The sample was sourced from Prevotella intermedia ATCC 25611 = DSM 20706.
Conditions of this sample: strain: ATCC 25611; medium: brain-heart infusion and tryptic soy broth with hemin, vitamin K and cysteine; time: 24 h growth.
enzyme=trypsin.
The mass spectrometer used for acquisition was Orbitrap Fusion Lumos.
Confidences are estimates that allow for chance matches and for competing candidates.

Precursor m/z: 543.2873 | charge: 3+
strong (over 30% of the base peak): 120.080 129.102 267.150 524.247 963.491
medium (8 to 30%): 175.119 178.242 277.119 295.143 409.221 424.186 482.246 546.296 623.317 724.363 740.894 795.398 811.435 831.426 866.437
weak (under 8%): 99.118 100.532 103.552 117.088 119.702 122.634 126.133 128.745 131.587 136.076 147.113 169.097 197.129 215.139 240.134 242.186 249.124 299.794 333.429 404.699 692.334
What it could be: unidentified
Precursor neutral mass: 1626.840 Da